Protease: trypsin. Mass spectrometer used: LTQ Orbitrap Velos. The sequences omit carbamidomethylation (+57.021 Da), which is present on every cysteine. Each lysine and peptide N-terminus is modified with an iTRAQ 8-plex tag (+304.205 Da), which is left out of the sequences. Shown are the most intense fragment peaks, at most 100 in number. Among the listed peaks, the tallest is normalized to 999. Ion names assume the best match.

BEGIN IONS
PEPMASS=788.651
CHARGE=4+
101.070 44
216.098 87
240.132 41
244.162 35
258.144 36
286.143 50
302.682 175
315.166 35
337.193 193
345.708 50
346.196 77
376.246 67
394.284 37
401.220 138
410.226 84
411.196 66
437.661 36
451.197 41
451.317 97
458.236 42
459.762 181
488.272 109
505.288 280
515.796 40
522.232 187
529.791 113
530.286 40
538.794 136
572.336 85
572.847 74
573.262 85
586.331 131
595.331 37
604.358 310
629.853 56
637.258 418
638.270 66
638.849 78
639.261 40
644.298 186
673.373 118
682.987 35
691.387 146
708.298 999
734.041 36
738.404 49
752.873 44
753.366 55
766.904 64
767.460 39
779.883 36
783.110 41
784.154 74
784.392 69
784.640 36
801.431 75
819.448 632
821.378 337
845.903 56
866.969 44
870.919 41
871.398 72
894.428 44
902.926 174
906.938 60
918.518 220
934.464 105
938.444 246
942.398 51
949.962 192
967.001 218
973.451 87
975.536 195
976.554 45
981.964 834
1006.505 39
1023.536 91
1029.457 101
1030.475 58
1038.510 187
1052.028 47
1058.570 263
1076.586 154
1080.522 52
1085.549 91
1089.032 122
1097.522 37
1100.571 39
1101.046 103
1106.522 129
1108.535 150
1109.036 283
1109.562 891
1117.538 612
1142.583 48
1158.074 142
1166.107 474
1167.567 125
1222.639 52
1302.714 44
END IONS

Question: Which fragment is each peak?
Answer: y3 +M[Oxidation]ER (451.20), y4 +A (522.23), y5 +D (637.26), y6 +A (708.30), y7 +I (821.38), y7^2+ (411.20), y8 +L (934.46), y10 +GD (1106.52), y13^2+ +REI (752.87), y15^2+ +AD (845.90), y16^2+ +N (902.93), y17^2+ +A (938.44), y18^2+ +S (981.96), y19^2+ +I (1038.51), y20^2+ +T (1089.03), y21^2+ +G (1117.54), b1 +A (376.25), b2 +E (505.29), b3 +V (604.36), b4 +S (691.39), b5 +Q (819.45), b6 +V (918.52), b7 +G (975.54), b8 +T (1076.59), b16^2+ (967.00), b17^2+ +I (1023.54), b19^2+ +GD (1109.56), b20^2+ +L (1166.11), b21^2+ +I (1222.64), y4-64 (458.24), y5-64 (573.26), y6-64 (644.30), y18-64^2+ (949.96), y18-17^2+ (973.45), y19-64^2+ (1006.51), y20-17^2+ (1080.52), y21-18^2+ (1108.54), y21-17^2+ (1109.04), y22-18^2+ (1158.07), b4-18 (673.37), b5-18 (801.43), b8-18 (1058.57), b19-18^2+ (1100.57), b19-17^2+ (1101.05), p-18^4+ (784.15), p-17^4+ (784.39), int(SQ) (216.10), int(VGT-18) (240.13), int(VGT) (258.14), int(VSQ) (315.17), Imm-Q (101.07), p-17^4+ iso1 (784.64)

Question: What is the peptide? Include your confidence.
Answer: AEVSQVGTISANADREIGDLIADAM[Oxidation]ER (almost certain)

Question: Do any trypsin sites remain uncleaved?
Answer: missed=1; after R15.

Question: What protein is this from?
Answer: Mitochondria-targeted chaperonin (CPN60_1, B7FQ72), residues 166 to 192.

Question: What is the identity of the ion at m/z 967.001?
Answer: The peak at m/z 967.001 belongs to b16^2+, i.e. the first 16 residues (AEVSQVGTISANADRE), charge 2+.

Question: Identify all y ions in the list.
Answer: y3, y4, y5, y6, y7, y8, y10, y13, y15, y16, y17, y18, y19, y20 and y21.